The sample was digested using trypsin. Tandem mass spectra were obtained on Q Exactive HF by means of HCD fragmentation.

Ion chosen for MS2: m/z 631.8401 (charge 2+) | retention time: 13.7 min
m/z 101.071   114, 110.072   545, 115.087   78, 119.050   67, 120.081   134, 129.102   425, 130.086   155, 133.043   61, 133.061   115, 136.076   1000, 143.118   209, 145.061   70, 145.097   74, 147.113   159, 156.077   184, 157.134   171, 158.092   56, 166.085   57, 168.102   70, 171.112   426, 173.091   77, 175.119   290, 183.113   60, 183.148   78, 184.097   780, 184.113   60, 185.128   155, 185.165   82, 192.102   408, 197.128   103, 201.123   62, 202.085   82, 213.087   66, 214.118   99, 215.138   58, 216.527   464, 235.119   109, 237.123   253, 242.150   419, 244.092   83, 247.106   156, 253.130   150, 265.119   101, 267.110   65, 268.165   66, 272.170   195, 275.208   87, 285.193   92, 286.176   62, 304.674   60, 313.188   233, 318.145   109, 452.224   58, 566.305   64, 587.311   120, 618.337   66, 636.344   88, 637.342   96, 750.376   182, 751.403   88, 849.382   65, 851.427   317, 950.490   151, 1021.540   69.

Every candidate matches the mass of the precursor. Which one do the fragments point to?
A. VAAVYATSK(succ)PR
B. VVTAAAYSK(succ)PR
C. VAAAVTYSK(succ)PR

C, that is, VAAAVTYSK(succ)PR. The b and y ions that match come to 6 for A, 4 for B and 10 for C.

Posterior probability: 0.90
Peak identities:
136.076 → imm(Y)
171.112 → b2+
242.150 → b3+
851.427 → y6+
175.119 → y1+
313.188 → b4+
143.118 → a2+
272.170 → y2+
750.376 → y5+
950.490 → y7+
587.311 → y4+
214.118 → internal-AAA
285.193 → a4+
1021.540 → y8+
158.092 → y1-NH3+